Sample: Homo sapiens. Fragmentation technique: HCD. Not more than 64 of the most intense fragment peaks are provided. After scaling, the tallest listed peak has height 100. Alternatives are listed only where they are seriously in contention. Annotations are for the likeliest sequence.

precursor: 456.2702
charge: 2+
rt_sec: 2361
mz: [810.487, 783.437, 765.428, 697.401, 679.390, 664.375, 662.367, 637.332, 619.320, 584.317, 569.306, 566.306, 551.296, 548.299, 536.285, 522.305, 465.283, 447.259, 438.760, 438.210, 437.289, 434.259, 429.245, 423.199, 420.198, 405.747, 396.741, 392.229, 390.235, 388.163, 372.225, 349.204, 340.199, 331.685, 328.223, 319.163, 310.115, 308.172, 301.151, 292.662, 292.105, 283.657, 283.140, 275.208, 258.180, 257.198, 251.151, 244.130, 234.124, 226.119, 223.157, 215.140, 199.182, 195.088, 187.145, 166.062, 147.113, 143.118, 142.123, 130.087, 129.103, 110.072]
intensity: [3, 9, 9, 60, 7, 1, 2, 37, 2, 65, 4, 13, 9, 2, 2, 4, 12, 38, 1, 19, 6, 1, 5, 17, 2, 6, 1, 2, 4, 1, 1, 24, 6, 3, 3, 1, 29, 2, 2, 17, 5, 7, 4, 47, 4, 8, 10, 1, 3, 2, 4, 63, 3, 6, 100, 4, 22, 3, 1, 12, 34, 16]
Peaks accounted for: 147.113 [y1]; 275.208 [y2]; 390.235 [y3]; 447.259 [y4]; 584.317 [y5]; 292.662 [y5^2]; 697.401 [y6]; 349.204 [y6^2]; 810.487 [y7]; 405.747 [y7^2]; 215.140 [b2]; 328.223 [b3]; 465.283 [b4]; 522.305 [b5]; 637.332 [b6]; 765.428 [b7]; 129.103 [y1-H2O]; 130.087 [y1-NH3]; 257.198 [y2-H2O]; 258.180 [y2-NH3]; 372.225 [y3-H2O]; 429.245 [y4-H2O]; 566.306 [y5-H2O]; 283.657 [y5-H2O^2]; 679.390 [y6-H2O]; 340.199 [y6-H2O^2]; 396.741 [y7-H2O^2]; 619.320 [b6-H2O]; 187.145 [a2]; 437.289 [a4]; 195.088 [int. HG]; 223.157 [int. IH-CO]; 244.130 [int. DK]; 251.151 [int. IH]; 301.151 [int. GDK]; 308.172 [int. IHG]; 310.115 [int. HGD]; 423.199 [int. IHGD]; 438.210 [int. HGDK]; 110.072 [imm(H)]
Candidate: TLIHGDKK [firm]
PTMs: none | Chemical formula: C40H70N12O12 | Backbone bonds with an ion: 7 of 7 | Protein's organism: Homo sapiens | Measured neutral mass: 910.526 Da | Stretches of unproven order: none